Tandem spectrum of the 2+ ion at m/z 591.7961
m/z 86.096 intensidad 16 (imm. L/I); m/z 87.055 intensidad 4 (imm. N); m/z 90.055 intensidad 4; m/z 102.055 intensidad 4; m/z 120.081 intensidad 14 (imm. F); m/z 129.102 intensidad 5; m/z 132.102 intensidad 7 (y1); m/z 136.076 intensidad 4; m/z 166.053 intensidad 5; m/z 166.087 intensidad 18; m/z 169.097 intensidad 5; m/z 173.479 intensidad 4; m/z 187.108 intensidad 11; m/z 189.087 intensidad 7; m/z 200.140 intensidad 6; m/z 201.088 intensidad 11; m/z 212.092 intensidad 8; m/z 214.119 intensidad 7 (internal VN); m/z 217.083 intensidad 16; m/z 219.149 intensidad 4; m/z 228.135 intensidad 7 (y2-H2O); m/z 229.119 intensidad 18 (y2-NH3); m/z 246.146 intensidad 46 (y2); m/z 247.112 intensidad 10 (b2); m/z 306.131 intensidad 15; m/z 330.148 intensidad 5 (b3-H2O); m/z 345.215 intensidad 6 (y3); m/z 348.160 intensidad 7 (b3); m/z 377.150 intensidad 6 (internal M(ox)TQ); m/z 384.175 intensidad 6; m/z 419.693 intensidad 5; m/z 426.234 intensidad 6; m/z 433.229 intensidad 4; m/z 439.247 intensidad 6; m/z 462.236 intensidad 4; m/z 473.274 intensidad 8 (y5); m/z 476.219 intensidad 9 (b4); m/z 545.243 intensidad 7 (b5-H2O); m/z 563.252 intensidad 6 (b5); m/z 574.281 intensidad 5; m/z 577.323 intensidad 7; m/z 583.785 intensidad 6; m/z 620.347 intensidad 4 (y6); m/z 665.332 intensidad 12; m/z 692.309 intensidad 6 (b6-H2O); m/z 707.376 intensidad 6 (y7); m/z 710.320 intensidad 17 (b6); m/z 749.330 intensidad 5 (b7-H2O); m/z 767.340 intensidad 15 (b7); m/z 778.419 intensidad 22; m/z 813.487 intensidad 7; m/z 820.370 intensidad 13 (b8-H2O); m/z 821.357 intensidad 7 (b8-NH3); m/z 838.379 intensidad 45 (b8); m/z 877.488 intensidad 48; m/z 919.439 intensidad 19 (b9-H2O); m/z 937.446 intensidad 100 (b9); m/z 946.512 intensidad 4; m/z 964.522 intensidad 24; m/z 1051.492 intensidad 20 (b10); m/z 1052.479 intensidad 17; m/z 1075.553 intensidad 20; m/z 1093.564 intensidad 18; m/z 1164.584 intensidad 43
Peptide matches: {"VM(ox)TQSFGAVNL": "confident"}
Calculated mass: 1181.5751 Da
Error: +2.2 ppm
Matched intensity: 53%
Bond coverage: 9 of 10
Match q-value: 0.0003
Protein: Clathrin interactor 1 (CLINT1, Q14677)
Residues: 518-528
Protein's organism: Homo sapiens
Measured neutral mass: 1181.578 Da
Order not fixed by the main ion series: V1-M2

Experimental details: Organism of origin: Homo sapiens. Experimental condition: run type: fraction series; strain: SK-N-MC expressing HLA-A*02:01; material: cells; health: Ewing sarcoma; treatment: untreated; extract: HLA class I peptides (bb7.2 immunoprecipitation); fraction: 1. The experiment did not involve protease digestion of the sample. Instrument of acquisition: Orbitrap Fusion.